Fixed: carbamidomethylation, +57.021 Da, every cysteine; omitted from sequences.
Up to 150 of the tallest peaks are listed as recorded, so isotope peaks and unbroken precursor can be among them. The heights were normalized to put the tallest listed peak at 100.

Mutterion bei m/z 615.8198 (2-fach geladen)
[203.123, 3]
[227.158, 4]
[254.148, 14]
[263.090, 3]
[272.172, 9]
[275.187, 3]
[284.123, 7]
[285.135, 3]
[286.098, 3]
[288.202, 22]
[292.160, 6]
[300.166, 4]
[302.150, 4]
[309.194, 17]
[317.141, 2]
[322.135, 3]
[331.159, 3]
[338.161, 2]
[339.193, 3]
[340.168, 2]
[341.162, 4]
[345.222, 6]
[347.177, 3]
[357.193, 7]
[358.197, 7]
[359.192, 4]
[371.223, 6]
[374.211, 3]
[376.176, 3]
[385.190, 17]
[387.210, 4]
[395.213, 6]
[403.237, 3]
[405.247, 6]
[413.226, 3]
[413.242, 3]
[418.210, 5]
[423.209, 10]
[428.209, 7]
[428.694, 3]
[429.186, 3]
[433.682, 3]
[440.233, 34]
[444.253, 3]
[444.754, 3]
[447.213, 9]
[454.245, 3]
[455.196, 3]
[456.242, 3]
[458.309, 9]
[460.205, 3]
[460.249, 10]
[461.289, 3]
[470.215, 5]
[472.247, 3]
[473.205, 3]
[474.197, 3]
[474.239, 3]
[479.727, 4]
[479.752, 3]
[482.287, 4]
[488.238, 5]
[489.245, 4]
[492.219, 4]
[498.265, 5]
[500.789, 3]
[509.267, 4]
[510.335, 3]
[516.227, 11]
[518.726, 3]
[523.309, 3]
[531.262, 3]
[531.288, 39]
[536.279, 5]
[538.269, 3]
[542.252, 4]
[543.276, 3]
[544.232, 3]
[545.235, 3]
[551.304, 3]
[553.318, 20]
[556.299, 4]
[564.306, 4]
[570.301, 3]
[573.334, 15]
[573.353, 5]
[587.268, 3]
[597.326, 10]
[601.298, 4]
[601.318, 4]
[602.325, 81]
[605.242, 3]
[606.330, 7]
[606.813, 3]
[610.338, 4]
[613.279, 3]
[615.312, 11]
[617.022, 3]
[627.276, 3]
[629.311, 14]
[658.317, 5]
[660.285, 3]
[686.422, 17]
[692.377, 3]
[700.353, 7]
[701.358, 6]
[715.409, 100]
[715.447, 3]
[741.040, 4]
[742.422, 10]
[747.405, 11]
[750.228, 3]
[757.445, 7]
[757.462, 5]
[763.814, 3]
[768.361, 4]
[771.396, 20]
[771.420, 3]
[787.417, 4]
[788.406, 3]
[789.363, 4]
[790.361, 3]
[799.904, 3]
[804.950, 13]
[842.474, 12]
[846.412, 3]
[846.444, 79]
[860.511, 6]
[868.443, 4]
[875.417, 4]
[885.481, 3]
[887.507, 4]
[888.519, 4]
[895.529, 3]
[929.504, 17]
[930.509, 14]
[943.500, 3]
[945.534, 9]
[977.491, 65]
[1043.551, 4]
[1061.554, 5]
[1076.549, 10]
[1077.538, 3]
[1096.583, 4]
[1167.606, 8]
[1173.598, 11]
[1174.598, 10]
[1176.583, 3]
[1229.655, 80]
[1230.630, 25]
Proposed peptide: GPVMMLAAGDLR (very high)
PTMs: none; Theoretical neutral mass: 1229.6260 Da; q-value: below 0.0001; Taxon: Caulobacter vibrioides; Neutral mass: 1229.625 Da
Ion assignments: b3 254.148, int. MM 263.090, y2 288.202, a4 357.193, b4 385.190, y4 460.249, a5 488.238, b5 516.227, y5 531.288, a6 601.318, y6 602.325, precursor-18(2+) 606.813, b6 629.311, b7 700.353, b7 iso1 701.358, y7 715.409, b8 771.396, y8 846.444, y9 977.491, y10 1076.549, y11 1173.598, y11 iso1 1174.598, precursor 1230.630

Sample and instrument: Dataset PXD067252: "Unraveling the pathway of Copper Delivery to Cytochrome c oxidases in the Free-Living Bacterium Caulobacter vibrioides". The analysed material came from Caulobacter vibrioides NA1000. Sample details: strain: NA1000; material: whole cells. Enzyme: trypsin. The mass spectrometer was timsTOF Pro.